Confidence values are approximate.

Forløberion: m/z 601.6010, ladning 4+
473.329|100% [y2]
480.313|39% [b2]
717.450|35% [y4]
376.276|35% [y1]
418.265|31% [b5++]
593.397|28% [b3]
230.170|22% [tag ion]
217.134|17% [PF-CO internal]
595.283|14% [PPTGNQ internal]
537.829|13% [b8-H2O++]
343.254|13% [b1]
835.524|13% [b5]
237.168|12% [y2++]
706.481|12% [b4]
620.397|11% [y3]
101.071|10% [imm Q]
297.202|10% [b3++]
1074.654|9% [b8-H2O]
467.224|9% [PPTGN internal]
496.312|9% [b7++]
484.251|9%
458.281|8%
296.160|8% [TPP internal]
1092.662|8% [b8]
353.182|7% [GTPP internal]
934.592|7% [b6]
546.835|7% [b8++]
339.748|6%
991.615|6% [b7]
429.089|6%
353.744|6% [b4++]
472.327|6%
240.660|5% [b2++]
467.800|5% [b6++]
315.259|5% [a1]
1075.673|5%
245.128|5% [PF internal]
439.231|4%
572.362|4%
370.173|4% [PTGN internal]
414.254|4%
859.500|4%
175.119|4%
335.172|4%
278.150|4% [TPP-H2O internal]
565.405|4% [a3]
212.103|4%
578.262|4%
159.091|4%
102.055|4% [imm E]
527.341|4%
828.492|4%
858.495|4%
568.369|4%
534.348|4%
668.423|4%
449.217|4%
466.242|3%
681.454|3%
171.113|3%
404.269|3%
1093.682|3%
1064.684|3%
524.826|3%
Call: (tmt)-LHIIEVGTPPTGNQPFPK(tmt)
Chance of being right: 0.99
Next best: -
Mods: a TMT 6/10/11-plex tag on the N-terminus and a TMT 6/10/11-plex tag on K18; Monoisotopic mass: 2402.3728 Da; Matched intensity: 81%; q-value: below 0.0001; Source protein: Clathrin heavy chain 1 (Cltc, P11442); Stretches of unproven order: P9-Q14

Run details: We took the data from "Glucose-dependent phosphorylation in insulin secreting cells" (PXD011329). The material is from Rattus norvegicus. The sample: strain: INS-1E; material: cell lysate; medium: Krebs-Ringer bicarbonate HEPES buffer; multiplexed conditions: high glucose 16.7 mM and low glucose 2.5 mM at 5, 30 and 60 min. The protein sample was treated with trypsin for digestion. The instrument used was LTQ Orbitrap Elite.